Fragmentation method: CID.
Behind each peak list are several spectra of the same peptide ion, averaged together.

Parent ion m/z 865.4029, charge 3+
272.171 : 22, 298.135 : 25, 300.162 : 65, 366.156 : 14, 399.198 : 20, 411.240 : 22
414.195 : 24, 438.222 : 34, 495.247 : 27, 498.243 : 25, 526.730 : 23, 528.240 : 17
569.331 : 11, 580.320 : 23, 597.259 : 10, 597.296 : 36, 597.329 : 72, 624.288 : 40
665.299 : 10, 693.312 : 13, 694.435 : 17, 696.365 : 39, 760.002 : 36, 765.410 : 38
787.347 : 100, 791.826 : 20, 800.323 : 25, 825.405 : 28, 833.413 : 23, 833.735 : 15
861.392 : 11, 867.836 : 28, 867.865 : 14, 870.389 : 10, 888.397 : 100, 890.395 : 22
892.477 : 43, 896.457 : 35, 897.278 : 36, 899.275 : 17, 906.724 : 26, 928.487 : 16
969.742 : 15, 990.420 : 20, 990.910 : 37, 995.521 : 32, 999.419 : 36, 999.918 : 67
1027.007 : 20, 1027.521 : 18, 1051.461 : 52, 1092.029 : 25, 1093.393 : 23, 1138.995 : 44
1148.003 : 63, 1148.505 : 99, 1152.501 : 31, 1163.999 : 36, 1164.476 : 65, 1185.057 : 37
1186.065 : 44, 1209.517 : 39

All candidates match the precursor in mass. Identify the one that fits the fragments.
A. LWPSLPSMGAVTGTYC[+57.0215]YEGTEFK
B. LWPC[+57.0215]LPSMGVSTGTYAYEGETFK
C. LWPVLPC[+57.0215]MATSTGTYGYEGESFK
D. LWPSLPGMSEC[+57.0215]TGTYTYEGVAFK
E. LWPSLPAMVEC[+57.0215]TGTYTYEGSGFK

E, peptide LWPSLPAMVEC[+57.0215]TGTYTYEGSGFK. b and y ions with a match: 4 for A, 2 for B, 2 for C, 4 for D and 16 for E.

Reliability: near certain
Assignments:
438.22  y(4)
495.25  y(5)
624.29  y(6)
787.35  y(7)
888.40  y(8)
1051.46  y(9)
1152.50  y(10)
1209.52  y(11)
800.32  y(14)(2+)
999.42  y(18)(2+)
1148.00  y(21)(2+)
300.16  b(2)
597.33  b(5)
765.41  b(7)
896.46  b(8)
995.52  b(9)
870.39  y(8)-18
990.42  y(18)-18(2+)
990.91  y(18)-17(2+)
1139.00  y(21)-18(2+)
272.17  a(2)
569.33  a(5)
366.16  internal TYT
399.20  internal PAMV
528.24  internal PAMVE
597.30  internal PSLPAM
999.92  y(18)(2+)+i
1148.51  y(21)(2+)+i